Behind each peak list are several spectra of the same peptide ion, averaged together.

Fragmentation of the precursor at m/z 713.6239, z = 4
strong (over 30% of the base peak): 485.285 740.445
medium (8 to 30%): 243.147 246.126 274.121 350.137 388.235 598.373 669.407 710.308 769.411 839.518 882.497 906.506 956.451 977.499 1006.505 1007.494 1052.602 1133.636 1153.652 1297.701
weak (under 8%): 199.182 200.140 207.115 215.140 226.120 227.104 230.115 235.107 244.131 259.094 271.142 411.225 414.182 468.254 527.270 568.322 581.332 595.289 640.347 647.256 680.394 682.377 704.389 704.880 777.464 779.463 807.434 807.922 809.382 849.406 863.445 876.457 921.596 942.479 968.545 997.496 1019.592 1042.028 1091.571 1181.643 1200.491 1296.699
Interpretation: AAQQVAALHGGKFPETF[Deamidated]EEVAALPGVGR
How sure: 90%
Modified residues: deamidation on F17
Formula: C128H199N35O39
Share of listed intensity explained: 37%
Cleavages seen: 9 of 27
Fragment annotation: y5++ = 243.15, b3 = 271.14, y4 = 388.24, y5-NH3 = 468.25, y5 = 485.29, y6 = 598.37, b7 = 640.35, y7 = 669.41, y8 = 740.45, y9 = 839.52, b18++ = 942.48, y10 = 968.55

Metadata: The biological material was derived from Escherichia coli. Peptide fragmentation: HCD.